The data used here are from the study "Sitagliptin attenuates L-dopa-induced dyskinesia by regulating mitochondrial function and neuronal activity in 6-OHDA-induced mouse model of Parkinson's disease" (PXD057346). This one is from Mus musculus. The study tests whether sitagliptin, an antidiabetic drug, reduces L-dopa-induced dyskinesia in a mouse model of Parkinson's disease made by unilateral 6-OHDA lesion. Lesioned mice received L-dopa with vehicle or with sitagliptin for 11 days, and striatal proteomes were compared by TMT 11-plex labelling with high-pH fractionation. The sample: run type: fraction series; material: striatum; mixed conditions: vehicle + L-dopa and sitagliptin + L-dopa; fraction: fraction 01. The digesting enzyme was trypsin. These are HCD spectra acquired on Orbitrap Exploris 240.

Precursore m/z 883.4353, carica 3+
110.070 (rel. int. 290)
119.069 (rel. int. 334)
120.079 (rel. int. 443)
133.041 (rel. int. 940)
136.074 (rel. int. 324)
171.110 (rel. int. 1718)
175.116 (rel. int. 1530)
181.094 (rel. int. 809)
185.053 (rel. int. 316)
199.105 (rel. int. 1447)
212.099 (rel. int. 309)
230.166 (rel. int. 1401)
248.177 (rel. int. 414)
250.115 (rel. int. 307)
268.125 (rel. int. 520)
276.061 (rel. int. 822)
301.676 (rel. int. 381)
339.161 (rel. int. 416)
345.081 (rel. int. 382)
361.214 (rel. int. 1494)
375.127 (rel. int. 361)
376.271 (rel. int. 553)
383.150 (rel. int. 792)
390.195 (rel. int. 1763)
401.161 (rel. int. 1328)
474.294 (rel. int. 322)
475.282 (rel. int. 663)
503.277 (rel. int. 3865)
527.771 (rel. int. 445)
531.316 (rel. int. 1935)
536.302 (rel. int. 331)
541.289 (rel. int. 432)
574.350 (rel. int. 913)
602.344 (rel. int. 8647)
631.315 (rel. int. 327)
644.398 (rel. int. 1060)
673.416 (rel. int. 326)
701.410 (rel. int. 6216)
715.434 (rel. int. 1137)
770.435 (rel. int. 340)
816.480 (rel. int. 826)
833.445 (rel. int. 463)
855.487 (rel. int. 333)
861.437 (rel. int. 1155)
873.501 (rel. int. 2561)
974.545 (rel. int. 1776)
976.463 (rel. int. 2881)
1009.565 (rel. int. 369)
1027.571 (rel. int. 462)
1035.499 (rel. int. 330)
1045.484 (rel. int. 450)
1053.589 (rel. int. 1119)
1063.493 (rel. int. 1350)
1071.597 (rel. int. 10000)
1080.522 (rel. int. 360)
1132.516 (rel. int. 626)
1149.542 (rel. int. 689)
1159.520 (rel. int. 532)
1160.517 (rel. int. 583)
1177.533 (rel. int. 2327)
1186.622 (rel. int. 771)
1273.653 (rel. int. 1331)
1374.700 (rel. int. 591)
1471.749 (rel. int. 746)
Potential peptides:
* [+229.1629]-C[+57.0215]LVVC[+57.0215]DSNPTSDPTGTALGISVR (0.99)
PTMs: a TMT 6/10/11-plex tag on the N-terminus, carbamidomethylation on C1 and carbamidomethylation on C5
Molecular formula: C107[13C]4H187N30[15N]O39S2
Monoisotopic mass: 2647.3148 Da
Precursor error: -11.6 ppm
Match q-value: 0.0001
From protein: Cerebellin-1 (Cbln1, Q9R171)
Protein positions: 34-56
Neutral mass: 2647.284 Da
Fragment matches:
m/z 133.041: imm. C(cam)
m/z 171.110: int. LG
m/z 175.116: y(1)
m/z 181.094: int. PT-H2O
m/z 199.105: int. PT
m/z 212.099: int. NP
m/z 230.166: whole tag
m/z 276.061: int. C[+57.0215]D
m/z 361.214: y(3)
m/z 375.127: int. VC[+57.0215]D
m/z 390.195: b(1)
m/z 401.161: int. PTSD
m/z 474.294: y(4)
m/z 475.282: a(2)
m/z 503.277: b(2)
m/z 531.316: y(5)
m/z 536.302: y(11)^2
m/z 541.289: int. PTGTAL
m/z 574.350: a(3)
m/z 602.344: b(3)
m/z 644.398: y(6)
m/z 673.416: a(4)
m/z 701.410: b(4)
m/z 715.434: y(7)
m/z 816.480: y(8)
m/z 833.445: a(5)
m/z 855.487: y(9)-H2O
m/z 861.437: b(5)
m/z 873.501: y(9)
m/z 974.545: y(10)
m/z 976.463: b(6)
m/z 1035.499: a(7)
m/z 1045.484: b(7)-H2O
m/z 1053.589: y(11)-H2O
m/z 1063.493: b(7)
m/z 1071.597: y(11)
m/z 1149.542: a(8)
m/z 1159.520: b(8)-H2O
m/z 1160.517: b(8)-NH3
m/z 1177.533: b(8)
m/z 1186.622: y(12)
m/z 1273.653: y(13)
m/z 1374.700: y(14)
m/z 1471.749: y(15)